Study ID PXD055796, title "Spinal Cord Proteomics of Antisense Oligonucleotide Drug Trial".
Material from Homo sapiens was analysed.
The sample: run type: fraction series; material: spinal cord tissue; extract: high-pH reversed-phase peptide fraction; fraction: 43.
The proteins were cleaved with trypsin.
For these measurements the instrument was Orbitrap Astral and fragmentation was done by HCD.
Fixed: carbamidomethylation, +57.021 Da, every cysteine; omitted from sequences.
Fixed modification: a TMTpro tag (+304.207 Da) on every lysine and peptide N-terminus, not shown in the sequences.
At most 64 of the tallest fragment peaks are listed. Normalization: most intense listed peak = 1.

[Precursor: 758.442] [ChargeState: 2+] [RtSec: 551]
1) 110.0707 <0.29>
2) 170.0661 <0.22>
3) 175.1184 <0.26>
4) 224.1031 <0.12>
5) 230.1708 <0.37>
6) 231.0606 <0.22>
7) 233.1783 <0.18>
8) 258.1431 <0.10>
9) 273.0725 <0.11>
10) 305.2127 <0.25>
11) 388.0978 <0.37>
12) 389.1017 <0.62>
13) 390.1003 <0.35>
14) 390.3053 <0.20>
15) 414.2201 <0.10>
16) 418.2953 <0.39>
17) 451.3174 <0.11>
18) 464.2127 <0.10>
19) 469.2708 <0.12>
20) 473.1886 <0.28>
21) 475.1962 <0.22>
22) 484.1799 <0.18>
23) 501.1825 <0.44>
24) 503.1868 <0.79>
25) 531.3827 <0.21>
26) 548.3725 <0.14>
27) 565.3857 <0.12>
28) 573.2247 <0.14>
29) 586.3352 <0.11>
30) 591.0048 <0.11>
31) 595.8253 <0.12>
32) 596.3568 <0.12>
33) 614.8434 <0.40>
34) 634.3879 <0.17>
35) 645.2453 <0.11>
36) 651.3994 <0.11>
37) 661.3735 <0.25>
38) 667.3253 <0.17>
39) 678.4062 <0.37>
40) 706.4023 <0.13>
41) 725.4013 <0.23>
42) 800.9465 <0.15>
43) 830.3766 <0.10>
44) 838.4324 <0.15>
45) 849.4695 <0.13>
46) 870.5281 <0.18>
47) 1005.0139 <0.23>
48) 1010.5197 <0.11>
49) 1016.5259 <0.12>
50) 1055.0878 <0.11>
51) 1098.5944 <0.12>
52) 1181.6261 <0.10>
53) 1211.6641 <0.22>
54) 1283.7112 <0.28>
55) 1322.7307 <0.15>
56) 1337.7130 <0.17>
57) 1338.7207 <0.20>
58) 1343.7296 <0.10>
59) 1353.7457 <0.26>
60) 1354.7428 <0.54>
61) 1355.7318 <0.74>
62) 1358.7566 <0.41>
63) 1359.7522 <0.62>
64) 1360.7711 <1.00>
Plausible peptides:
* LFCIPVHGIR [0.98]
Mods: only the fixed ones | Formula: C64[13C]7H115N17[15N]2O15S | Monoisotopic mass: 1514.8716 Da | Explained intensity: 18% | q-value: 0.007 | Source protein: Inositol monophosphatase 1 (IMPA1, P29218) | Protein positions: 182-191 | Species: Homo sapiens | Observed mass: 1514.869 Da
Ion assignments:
mz,ion
110.0707,immonium H
175.1184,y1
305.2127,tag ion
390.3053,a1
418.2953,b1
586.3352,b7++
614.8434,b8++
661.3735,y6-NH3
678.4062,y6
725.4013,b3
1098.5944,y9